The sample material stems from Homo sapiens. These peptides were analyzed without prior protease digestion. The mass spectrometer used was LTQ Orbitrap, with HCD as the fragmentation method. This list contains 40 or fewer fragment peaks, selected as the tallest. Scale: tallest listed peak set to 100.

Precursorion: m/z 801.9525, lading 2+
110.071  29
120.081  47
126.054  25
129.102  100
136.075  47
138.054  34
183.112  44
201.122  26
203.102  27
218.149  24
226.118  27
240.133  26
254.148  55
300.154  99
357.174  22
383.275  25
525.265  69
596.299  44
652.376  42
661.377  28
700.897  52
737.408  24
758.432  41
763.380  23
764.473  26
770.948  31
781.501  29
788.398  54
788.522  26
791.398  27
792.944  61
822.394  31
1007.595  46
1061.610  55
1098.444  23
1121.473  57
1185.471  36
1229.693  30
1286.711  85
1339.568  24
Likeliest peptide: IIRERIPEAPAGPPS
Match confidence: 0.99
Elemental formula: C71H119N21O21 | Matched intensity: 49% | Species: Homo sapiens | Observed mass: 1601.890 Da
Peaks accounted for:
203.102 → y(2)
226.118 → PAG internal
240.133 → APA internal
300.154 → y(3)
357.174 → y(4)
383.275 → b(3)
525.265 → y(6)
596.299 → y(7)
652.376 → b(12)²⁺
700.897 → b(13)²⁺
764.473 → b(6)-NH3
781.501 → b(6)
792.944 → precursor-H2O²⁺
822.394 → y(9)
1007.595 → b(8)
1061.610 → b(9)-NH3
1229.693 → b(11)-NH3
1286.711 → b(12)-NH3